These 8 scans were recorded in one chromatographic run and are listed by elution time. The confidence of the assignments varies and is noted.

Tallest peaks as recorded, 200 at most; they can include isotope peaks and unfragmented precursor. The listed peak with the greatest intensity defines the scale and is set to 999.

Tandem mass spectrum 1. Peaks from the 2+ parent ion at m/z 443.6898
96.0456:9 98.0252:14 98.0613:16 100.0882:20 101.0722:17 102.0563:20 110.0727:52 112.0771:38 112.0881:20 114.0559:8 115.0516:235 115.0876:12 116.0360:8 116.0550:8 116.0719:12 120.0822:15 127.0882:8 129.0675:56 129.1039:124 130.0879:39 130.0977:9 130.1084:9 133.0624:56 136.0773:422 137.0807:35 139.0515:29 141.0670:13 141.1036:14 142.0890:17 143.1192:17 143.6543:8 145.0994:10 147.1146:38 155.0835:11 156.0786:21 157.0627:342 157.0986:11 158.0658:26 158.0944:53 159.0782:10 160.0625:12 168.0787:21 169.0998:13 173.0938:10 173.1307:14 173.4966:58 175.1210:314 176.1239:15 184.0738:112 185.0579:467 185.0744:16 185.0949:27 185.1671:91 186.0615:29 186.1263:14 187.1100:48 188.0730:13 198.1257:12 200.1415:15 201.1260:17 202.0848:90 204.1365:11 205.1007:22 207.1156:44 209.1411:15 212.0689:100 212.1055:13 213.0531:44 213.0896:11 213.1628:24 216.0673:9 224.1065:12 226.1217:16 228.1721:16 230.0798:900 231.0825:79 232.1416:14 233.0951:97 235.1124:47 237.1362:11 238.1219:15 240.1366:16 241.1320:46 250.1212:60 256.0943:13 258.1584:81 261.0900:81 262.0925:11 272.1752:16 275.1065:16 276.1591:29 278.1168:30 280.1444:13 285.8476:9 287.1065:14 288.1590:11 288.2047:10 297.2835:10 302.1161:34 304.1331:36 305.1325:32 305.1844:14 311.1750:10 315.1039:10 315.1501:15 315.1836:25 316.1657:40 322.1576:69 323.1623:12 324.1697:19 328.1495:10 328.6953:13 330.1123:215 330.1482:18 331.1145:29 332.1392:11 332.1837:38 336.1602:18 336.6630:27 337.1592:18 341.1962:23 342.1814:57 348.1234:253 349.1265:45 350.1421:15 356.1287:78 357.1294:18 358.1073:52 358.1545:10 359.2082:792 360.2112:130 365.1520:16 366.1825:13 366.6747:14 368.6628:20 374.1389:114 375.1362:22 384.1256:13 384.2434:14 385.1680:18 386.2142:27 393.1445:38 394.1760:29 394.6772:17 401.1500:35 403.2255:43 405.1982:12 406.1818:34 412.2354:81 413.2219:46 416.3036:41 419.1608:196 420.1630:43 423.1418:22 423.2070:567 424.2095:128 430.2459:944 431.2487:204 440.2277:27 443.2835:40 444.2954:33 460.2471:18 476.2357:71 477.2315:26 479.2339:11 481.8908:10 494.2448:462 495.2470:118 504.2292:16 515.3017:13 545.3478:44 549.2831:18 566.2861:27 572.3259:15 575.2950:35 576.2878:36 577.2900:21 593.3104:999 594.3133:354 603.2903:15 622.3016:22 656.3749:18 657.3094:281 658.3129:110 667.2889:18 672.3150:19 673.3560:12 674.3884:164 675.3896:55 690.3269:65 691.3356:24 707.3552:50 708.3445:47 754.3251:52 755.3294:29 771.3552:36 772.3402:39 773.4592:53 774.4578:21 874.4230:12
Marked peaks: 112.0881 R-NH3 immonium | 136.0773 Y immonium | 137.0807 Y immonium 13C | 158.0944 y1-NH3 | 175.1210 y1 | 176.1239 y1 13C | 202.0848 a2 | 212.0689 b2-H2O | 213.0531 b2-NH3 | 230.0798 b2 | 231.0825 b2 13C | 258.1584 y2-CH4SO | 305.1325 y2-NH3 | 322.1576 y2 | 323.1623 y2 13C | 336.1602 int YAT | 359.2082 y3-CH4SO | 360.2112 y3-CH4SO 13C | 365.1520 a3 | 375.1362 b3-H2O | 393.1445 b3 | 405.1982 y3-H2O | 406.1818 y3-NH3 | 423.2070 y3 | 424.2095 y3 13C | 430.2459 y4-CH4SO | 431.2487 y4-CH4SO 13C | 476.2357 y4-H2O | 494.2448 y4 | 495.2470 y4 13C | 593.3104 y5-CH4SO | 594.3133 y5-CH4SO 13C | 657.3094 y5 | 658.3129 y5 13C | 707.3552 y6-CH4SO | 754.3251 y6-NH3 | 755.3294 y6-NH3 13C | 771.3552 y6
Candidates:
1. N(+0.98)NYATM(+15.99)R (confidence 60%)
2. NN(+0.98)YATM(+15.99)R (confidence 35%)
These differ only in where the modification sits.

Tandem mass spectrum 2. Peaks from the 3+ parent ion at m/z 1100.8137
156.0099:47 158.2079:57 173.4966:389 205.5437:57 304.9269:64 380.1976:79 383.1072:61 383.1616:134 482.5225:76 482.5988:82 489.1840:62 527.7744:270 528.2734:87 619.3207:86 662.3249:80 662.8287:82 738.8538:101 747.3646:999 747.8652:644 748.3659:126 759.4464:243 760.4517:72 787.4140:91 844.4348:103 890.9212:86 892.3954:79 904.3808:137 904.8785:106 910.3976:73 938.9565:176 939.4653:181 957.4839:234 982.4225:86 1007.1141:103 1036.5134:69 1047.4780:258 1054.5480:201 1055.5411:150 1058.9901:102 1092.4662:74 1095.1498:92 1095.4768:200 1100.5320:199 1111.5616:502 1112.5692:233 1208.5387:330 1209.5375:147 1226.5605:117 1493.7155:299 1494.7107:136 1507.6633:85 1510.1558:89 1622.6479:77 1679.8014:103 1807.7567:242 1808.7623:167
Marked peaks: 383.1616 int P(+15.99)GPD | 527.7744 y11++ | 528.2734 y11++ 13C | 619.3207 y6 | 662.3249 y14++ | 662.8287 y14++ 13C | 738.8538 y16-NH3++ | 747.3646 y16++ | 747.8652 y16++ 13C | 748.3659 y16++ 13C2 | 787.4140 y8 | 844.4348 y9 | 904.3808 b20++ | 904.8785 b20++ 13C | 957.4839 y10 | 1054.5480 y11 | 1095.1498 precursor-NH3+++ | 1095.4768 precursor-NH3+++ 13C | 1111.5616 y12 | 1112.5692 y12 13C | 1208.5387 b14 | 1209.5375 b14 13C | 1493.7155 y16 | 1494.7107 y16 13C | 1807.7567 b20 | 1808.7623 b20 13C
Candidates:
1. GPAGP(+15.99)P(+15.99)GGP(+15.99)GDKGDP(+15.99)GEDGQP(+15.99)GPDGPP(+15.99)GPAGTTGQR (confidence 20%)
2. GP(+15.99)AGPP(+15.99)GGP(+15.99)GDKGDP(+15.99)GEDGQP(+15.99)GPDGPP(+15.99)GPAGTTGQR (confidence 20%)
These differ only in where the modification sits.

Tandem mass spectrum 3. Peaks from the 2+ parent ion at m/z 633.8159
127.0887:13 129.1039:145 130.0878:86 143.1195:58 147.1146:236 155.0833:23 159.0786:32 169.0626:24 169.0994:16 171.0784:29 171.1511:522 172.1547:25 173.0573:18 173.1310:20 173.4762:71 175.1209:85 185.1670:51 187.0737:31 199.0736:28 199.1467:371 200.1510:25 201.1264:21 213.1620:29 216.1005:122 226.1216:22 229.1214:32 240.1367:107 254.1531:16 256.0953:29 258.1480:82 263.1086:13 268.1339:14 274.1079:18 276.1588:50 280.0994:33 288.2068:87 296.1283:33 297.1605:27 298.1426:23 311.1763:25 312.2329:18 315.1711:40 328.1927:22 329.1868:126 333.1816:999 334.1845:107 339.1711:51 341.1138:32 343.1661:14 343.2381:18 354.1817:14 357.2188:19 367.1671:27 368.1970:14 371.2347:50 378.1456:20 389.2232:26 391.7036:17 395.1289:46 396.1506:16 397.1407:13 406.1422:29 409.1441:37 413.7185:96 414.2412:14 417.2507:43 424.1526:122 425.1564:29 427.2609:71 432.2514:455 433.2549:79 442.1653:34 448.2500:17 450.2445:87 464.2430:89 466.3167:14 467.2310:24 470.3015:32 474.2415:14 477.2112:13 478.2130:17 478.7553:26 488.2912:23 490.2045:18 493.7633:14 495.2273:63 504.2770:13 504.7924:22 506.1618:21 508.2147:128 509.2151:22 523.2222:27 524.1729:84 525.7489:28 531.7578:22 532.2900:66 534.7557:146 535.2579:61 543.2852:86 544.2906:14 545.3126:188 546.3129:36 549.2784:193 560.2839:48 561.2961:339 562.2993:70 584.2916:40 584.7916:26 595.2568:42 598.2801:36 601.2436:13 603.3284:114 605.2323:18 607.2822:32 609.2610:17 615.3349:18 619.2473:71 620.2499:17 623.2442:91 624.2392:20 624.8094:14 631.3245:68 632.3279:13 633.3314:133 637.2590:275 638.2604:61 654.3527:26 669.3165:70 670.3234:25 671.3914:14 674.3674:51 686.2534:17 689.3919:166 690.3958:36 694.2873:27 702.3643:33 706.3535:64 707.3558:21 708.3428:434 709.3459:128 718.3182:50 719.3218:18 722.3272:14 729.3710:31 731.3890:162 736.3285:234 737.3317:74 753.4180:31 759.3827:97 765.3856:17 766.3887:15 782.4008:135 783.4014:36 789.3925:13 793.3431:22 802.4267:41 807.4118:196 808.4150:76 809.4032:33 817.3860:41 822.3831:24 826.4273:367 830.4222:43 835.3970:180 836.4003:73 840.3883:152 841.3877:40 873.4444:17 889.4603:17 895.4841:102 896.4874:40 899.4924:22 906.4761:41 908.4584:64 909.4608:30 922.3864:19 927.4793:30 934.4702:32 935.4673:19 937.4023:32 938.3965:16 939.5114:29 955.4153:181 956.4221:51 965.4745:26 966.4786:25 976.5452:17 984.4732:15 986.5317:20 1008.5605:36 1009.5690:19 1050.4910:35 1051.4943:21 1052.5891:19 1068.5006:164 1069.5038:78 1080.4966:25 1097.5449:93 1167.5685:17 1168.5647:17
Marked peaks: 129.1039 y1-H2O | 130.0878 y1-NH3 | 147.1146 y1 | 159.0786 int GE-CO | 169.0626 int GE-H2O | 171.1511 a2 | 172.1547 a2 13C | 185.1670 int VI-CO | 187.0737 int GE | 199.1467 b2 | 200.1510 b2 13C | 201.1264 int ID-CO | 213.1620 int VI | 229.1214 int ID | 258.1480 y2-H2O | 276.1588 y2 | 280.0994 int C(+47.98)K | 312.2329 b3 | 315.1711 y3-H2O | 328.1927 int VID | 333.1816 y3 | 334.1845 y3 13C | 357.2188 int KEV | 395.1289 int DC(+47.98)K | 409.1441 int C(+47.98)KE | 414.2412 y4-H2O | 427.2609 b4 | 432.2514 y4 | 433.2549 y4 13C | 478.2130 y8++ | 508.2147 int IDC(+47.98)K | 509.2151 int IDC(+47.98)K 13C | 524.1729 int DC(+47.98)KE | 525.7489 y9-H2O++ | 534.7557 y9++ | 535.2579 y9++ 13C | 543.2852 y5-H2O | 544.2906 y5-H2O 13C | 561.2961 y5 | 562.2993 y5 13C | 584.2916 y10++ | 584.7916 y10++ 13C | 689.3919 y6 | 690.3958 y6 13C | 706.3535 b6 | 707.3558 b6 13C | 817.3860 b7-H2O | 822.3831 y7-H2O | 835.3970 b7 | 836.4003 b7 13C | 840.3883 y7 | 841.3877 y7 13C | 906.4761 a8 | 934.4702 b8 | 935.4673 b8 13C | 937.4023 y8-H2O | 955.4153 y8 | 956.4221 y8 13C | 1050.4910 y9-H2O | 1051.4943 y9-H2O 13C | 1068.5006 y9 | 1069.5038 y9 13C | 1167.5685 y10 | 1168.5647 y10 13C
Candidates:
1. VVIDC(+47.98)KEVGEK (confidence 90%)
Elemental formula: C52H91N13O21S; Error: -0.1 ppm

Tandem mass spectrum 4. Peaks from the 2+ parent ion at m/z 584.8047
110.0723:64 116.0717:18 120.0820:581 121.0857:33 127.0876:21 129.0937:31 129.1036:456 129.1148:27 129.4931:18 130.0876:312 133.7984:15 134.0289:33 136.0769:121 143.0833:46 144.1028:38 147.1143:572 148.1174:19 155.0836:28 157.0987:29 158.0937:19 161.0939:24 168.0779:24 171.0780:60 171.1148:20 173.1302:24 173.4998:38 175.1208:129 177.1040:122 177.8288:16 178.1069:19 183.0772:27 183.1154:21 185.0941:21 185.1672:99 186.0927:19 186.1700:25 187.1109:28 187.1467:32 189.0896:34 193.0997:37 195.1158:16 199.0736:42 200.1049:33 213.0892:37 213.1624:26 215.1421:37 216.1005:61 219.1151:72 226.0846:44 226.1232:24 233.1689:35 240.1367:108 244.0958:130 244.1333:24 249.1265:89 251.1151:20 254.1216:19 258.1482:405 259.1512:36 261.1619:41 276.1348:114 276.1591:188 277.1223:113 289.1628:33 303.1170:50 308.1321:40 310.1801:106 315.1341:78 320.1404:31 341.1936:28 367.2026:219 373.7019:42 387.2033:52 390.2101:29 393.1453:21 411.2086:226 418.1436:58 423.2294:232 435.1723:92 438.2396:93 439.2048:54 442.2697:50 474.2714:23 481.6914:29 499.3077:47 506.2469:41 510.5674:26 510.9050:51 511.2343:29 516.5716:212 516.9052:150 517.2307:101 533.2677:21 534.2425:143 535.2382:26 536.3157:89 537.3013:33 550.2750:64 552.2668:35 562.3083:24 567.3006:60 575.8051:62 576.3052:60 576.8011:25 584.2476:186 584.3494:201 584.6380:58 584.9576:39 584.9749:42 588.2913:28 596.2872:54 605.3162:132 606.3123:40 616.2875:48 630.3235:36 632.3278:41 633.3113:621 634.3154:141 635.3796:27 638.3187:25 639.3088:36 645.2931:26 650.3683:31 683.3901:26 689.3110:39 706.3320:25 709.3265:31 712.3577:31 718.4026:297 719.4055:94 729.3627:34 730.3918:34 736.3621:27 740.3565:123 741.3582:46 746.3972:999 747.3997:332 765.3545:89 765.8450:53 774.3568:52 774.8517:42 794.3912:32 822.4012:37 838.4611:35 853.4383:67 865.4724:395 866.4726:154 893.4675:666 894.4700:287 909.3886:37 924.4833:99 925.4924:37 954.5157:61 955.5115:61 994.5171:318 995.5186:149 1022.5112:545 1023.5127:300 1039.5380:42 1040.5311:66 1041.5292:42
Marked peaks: 120.0820 F immonium | 121.0857 F immonium 13C | 129.1036 y1-H2O | 129.1148 R immonium | 130.0876 y1-NH3 | 147.1143 y1 | 148.1174 y1 13C | 185.1672 int VL-CO | 186.1700 int VL-CO 13C | 213.1624 int VL | 233.1689 int LF-CO | 249.1265 int FE-CO | 258.1482 y2-H2O | 259.1512 y2-H2O 13C | 261.1619 int LF | 276.1591 y2 | 277.1223 int FE | 303.1170 b2-NH3 | 320.1404 b2 | 373.7019 b6++ | 390.2101 int LFE | 418.1436 b3-NH3 | 423.2294 y3 | 435.1723 b3 | 506.2469 a4 | 534.2425 b4 | 536.3157 y4 | 575.8051 precursor-H2O++ | 576.3052 precursor-H2O++ 13C | 605.3162 a5 | 616.2875 b5-NH3 | 633.3113 b5 | 634.3154 b5 13C | 635.3796 y5 | 718.4026 a6 | 719.4055 a6 13C | 729.3627 b6-NH3 | 746.3972 b6 | 747.3997 b6 13C | 865.4724 a7 | 866.4726 a7 13C | 893.4675 b7 | 894.4700 b7 13C | 994.5171 a8 | 995.5186 a8 13C | 1022.5112 b8 | 1023.5127 b8 13C
Candidates:
1. M(+31.99)RDVVLFEK (confidence 85%)
Elemental formula: C51H85N13O16S; Error: -0.8 ppm

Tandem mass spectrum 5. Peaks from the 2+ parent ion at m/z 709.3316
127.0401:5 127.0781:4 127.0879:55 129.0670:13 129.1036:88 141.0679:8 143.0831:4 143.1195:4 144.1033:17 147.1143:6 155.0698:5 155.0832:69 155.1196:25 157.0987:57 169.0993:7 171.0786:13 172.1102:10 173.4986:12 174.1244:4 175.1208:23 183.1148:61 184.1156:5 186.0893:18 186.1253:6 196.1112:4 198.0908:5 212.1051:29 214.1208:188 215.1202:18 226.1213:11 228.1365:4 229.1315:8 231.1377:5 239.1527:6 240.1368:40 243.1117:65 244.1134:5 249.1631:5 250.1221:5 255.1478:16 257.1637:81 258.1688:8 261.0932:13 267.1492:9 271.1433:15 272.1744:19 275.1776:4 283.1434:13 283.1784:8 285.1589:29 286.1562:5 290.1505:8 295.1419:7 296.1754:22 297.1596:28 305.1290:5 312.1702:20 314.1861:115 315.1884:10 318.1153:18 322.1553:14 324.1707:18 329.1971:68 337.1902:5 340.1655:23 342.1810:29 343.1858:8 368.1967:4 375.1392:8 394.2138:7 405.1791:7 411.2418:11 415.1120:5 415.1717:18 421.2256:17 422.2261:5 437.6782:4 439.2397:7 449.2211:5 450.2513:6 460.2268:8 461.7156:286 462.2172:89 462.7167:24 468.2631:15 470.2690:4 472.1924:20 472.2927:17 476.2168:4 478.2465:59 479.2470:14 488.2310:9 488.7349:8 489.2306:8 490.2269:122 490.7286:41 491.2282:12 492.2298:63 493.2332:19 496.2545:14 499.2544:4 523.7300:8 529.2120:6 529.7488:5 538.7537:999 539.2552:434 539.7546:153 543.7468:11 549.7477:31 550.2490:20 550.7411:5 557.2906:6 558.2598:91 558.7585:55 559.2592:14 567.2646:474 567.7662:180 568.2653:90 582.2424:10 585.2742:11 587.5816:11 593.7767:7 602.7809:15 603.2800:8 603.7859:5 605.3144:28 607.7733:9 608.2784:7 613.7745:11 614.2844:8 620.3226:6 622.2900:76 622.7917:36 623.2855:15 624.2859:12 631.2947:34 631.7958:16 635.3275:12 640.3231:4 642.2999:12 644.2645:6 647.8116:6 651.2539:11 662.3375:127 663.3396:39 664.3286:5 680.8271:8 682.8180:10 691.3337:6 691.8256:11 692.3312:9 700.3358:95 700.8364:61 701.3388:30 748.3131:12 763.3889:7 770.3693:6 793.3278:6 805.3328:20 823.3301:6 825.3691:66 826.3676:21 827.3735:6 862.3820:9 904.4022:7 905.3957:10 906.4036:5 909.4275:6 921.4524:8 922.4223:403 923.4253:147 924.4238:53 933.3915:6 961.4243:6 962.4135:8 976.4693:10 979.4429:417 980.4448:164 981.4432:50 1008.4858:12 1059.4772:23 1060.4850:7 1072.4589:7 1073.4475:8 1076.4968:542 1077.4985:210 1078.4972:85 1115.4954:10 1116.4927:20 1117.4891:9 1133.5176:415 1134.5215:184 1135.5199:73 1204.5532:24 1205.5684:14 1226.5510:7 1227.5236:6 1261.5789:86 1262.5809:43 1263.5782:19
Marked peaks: 127.0879 int GP-CO | 129.0670 int GA | 129.1036 a2 | 143.0831 int GP(+15.99)-CO | 155.0832 int GP | 157.0987 b2 | 171.0786 int GP(+15.99) | 175.1208 y1 | 186.0893 int GAG | 186.1253 a3 | 196.1112 b3-H2O | 212.1051 int GPG | 214.1208 b3 | 226.1213 int AGP | 228.1365 int VGA | 257.1637 a4 | 258.1688 a4 13C | 261.0932 int P(+15.99)M(+15.99) | 267.1492 b4-H2O | 271.1433 y2-NH3 | 283.1434 int GAGP | 285.1589 b4 | 314.1861 a5 | 315.1884 a5 13C | 318.1153 int GP(+15.99)M(+15.99) | 324.1707 b5-H2O | 342.1810 b5 | 343.1858 b5 13C | 375.1392 int GP(+15.99)M(+15.99)G | 411.2418 a6 | 415.1717 int PGP(+15.99)M(+15.99) | 421.2256 b6-H2O | 422.2261 b6-H2O 13C | 439.2397 b6 | 461.7156 y8++ | 462.2172 y8++ 13C | 462.7167 y8++ 13C2 | 468.2631 a7 | 472.1924 int PGP(+15.99)M(+15.99)G | 478.2465 b7-H2O | 479.2470 b7-H2O 13C | 490.2269 y9++ | 490.7286 y9++ 13C | 491.2282 y9++ 13C2 | 492.2298 y4 | 493.2332 y4 13C | 496.2545 b7 | 538.7537 y10++ | 539.2552 y10++ 13C | 539.7546 y10++ 13C2 | 567.2646 y11++ | 567.7662 y11++ 13C | 568.2653 y11++ 13C2 | 585.2742 int PGP(+15.99)M(+15.99)GL | 602.7809 y12++ | 603.2800 y12++ 13C | 603.7859 y12++ 13C2 | 605.3144 y5 | 631.2947 y13++ | 631.7958 y13++ 13C | 662.3375 y6 | 663.3396 y6 13C | 680.8271 y14++ | 700.3358 precursor-H2O++ | 700.8364 precursor-H2O++ 13C | 701.3388 precursor-H2O++ 13C2 | 905.3957 y8-NH3 | 906.4036 y8-NH3 13C | 922.4223 y8 | 923.4253 y8 13C | 924.4238 y8 13C2 | 962.4135 y9-NH3 | 979.4429 y9 | 980.4448 y9 13C | 981.4432 y9 13C2 | 1059.4772 y10-NH3 | 1060.4850 y10-NH3 13C | 1076.4968 y10 | 1077.4985 y10 13C | 1078.4972 y10 13C2 | 1116.4927 y11-NH3 | 1117.4891 y11-NH3 13C | 1133.5176 y11 | 1134.5215 y11 13C | 1135.5199 y11 13C2 | 1204.5532 y12 | 1261.5789 y13 | 1262.5809 y13 13C | 1263.5782 y13 13C2
Candidates:
1. GVGAGPGP(+15.99)M(+15.99)GLM(+15.99)GP(+15.99)R (confidence 75%)

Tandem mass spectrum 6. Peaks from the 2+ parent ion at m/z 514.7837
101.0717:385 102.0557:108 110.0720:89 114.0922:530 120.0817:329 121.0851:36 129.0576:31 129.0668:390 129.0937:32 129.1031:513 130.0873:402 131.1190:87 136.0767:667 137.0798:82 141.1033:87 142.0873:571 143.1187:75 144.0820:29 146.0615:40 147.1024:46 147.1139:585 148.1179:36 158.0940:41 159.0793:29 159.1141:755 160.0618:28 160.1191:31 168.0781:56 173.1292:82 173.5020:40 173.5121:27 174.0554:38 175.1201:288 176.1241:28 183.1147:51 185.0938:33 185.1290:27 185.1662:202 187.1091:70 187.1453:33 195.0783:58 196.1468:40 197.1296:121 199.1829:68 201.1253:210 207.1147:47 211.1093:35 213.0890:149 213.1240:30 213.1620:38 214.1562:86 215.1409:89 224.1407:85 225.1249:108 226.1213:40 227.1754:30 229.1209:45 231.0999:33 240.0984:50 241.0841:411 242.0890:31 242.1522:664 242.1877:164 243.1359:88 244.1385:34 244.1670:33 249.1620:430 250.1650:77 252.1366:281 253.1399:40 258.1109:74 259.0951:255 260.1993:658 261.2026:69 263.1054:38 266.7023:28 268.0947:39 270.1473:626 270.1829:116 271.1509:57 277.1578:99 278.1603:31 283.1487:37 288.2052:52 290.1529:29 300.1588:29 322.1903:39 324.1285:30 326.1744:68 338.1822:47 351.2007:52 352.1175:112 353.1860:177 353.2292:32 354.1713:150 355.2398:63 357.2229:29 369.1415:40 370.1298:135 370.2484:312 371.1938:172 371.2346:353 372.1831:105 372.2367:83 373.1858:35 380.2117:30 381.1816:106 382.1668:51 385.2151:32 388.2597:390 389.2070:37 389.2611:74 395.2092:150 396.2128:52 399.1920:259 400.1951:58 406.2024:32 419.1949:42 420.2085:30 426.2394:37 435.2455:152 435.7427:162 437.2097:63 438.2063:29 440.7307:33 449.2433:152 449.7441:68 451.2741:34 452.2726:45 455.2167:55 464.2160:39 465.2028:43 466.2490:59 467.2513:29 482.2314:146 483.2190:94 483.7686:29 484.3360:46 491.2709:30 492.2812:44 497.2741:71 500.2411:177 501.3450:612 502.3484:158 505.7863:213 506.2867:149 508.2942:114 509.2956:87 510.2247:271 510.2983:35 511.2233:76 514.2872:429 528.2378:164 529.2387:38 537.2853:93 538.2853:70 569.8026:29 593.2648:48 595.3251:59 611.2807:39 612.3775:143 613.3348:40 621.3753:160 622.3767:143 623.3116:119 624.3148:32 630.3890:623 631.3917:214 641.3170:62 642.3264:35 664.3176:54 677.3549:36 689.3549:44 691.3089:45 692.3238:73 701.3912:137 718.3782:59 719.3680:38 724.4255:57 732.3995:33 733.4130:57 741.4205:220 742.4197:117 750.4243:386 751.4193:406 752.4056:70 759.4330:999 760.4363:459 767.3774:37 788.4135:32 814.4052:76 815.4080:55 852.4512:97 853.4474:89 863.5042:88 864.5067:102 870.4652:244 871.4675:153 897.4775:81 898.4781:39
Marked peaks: 101.0717 Q immonium | 102.0557 E immonium | 114.0922 a1 | 129.1031 y1-H2O | 130.0873 y1-NH3 | 142.0873 b1 | 147.1139 y1 | 148.1179 y1 13C | 215.1409 int EI-CO | 225.1249 int EI-H2O | 231.0999 int EE-CO | 240.0984 int QE-H2O | 241.0841 int EE-H2O | 242.0890 int EE-H2O 13C | 242.1522 a2 | 242.1877 y2-H2O | 243.1359 int EI | 244.1385 int EI 13C | 252.1366 b2-H2O | 253.1399 b2-H2O 13C | 258.1109 int QE | 259.0951 int EE | 260.1993 y2 | 261.2026 y2 13C | 270.1473 b2 | 271.1509 b2 13C | 354.1713 int EEI-H2O | 355.2398 int IQL | 370.2484 y3-H2O | 371.1938 a3 | 371.2346 y3-NH3 | 372.1831 int EEI | 372.2367 y3-NH3 13C | 373.1858 int EEI 13C | 381.1816 b3-H2O | 382.1668 b3-NH3 | 388.2597 y3 | 389.2611 y3 13C | 399.1920 b3 | 400.1951 b3 13C | 435.2455 y7-H2O++ | 500.2411 a4 | 501.3450 y4 | 502.3484 y4 13C | 505.7863 precursor-H2O++ | 506.2867 precursor-H2O++ 13C | 510.2247 b4-H2O | 511.2233 b4-H2O 13C | 528.2378 b4 | 529.2387 b4 13C | 612.3775 y5-H2O | 623.3116 b5-H2O | 624.3148 b5-H2O 13C | 630.3890 y5 | 631.3917 y5 13C | 641.3170 b5 | 642.3264 b5 13C | 741.4205 y6-H2O | 742.4197 y6-H2O 13C | 759.4330 y6 | 760.4363 y6 13C | 870.4652 y7-NH3 | 871.4675 y7-NH3 13C
Candidates:
1. (+27.99)-LQEEIQLK (confidence 90%)
Elemental formula: C45H77N11O16; Error: -2.1 ppm

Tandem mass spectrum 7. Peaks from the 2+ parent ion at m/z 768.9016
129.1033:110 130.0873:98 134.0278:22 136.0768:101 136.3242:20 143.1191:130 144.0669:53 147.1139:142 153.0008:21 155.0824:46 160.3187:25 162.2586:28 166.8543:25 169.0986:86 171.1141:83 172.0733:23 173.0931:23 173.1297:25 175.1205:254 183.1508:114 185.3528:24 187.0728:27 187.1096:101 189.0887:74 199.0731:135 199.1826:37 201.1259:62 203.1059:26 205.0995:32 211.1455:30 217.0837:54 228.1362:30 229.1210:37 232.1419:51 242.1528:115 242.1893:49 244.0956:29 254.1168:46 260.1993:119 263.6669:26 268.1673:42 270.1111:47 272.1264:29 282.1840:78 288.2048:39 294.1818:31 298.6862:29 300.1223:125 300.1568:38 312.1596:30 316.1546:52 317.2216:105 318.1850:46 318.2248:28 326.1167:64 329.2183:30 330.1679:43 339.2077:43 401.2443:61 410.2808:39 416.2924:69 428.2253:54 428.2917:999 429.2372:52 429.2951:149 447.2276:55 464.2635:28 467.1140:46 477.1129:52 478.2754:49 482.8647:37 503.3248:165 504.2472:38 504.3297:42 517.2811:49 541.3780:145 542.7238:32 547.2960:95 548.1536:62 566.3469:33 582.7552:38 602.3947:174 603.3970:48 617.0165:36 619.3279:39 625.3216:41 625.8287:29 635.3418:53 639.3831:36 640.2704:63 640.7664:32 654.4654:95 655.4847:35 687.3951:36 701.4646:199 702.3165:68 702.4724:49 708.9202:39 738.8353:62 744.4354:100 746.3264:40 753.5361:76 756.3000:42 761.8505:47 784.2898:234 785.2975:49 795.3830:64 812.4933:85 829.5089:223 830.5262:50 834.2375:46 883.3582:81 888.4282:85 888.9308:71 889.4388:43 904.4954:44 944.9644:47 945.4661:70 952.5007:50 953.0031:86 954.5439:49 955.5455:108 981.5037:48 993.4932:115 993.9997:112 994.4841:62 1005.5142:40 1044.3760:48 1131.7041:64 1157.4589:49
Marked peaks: 129.1033 y1-H2O | 130.0873 y1-NH3 | 147.1139 y1 | 205.0995 b2 | 242.1893 y2-H2O | 260.1993 y2 | 282.1840 int IPA | 300.1568 int GLE | 318.1850 b3 | 410.2808 y4-H2O | 428.2917 y4 | 429.2951 y4 13C | 447.2276 b4 | 467.1140 int EGC(+47.98)E | 504.2472 b5 | 541.3780 y5 | 654.4654 y6 | 753.5361 y7 | 756.3000 a7 | 784.2898 b7 | 785.2975 b7 13C | 883.3582 b8
Candidates:
1. FGLEGC(+47.98)EVLIPALK (confidence 85%)
Elemental formula: C69H113N15O22S; Error: -1.2 ppm

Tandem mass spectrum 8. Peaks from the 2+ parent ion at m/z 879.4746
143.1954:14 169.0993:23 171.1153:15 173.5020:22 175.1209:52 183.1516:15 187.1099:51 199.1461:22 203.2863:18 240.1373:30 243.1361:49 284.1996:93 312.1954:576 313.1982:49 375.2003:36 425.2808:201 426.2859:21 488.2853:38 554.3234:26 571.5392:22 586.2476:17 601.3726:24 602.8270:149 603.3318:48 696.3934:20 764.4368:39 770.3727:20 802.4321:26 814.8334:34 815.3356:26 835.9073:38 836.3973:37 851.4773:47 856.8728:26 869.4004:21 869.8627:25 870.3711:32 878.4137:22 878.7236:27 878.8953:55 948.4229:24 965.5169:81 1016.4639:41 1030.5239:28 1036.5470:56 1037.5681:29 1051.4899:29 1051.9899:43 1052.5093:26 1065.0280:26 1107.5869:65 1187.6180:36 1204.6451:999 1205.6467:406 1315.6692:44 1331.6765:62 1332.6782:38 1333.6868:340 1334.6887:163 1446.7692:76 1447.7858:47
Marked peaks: 169.0993 int PA | 171.1153 a2 | 175.1209 y1 | 240.1373 int PAA | 243.1361 int IE | 284.1996 a3 | 312.1954 b3 | 313.1982 b3 13C | 375.2003 y3 | 425.2808 b4 | 426.2859 b4 13C | 488.2853 y4 | 554.3234 b5 | 601.3726 y5 | 602.8270 y11++ | 603.3318 y11++ 13C | 764.4368 y6 | 851.4773 y7 | 965.5169 y8 | 1036.5470 y9 | 1107.5869 y10 | 1187.6180 y11-NH3 | 1204.6451 y11 | 1205.6467 y11 13C | 1315.6692 y12-H2O | 1333.6868 y12 | 1334.6887 y12 13C | 1446.7692 y13
Candidates:
1. (+27.99)-GLLIEPAANSYLLAER (confidence 80%)

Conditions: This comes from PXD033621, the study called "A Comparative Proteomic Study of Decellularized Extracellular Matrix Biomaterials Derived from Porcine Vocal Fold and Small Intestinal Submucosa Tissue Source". The sample comes from Sus scrofa. The study compares the proteomes of decellularized extracellular matrix (dECM) biomaterials from two porcine tissue sources. Native vocal fold tissue, vocal fold dECM, and a commercial small intestinal submucosa dECM were each analysed in six runs. Recorded for this sample: material: small intestinal submucosa; treatment: decellularized (commercial). The digestion used trypsin. For these measurements the instrument was Orbitrap Fusion.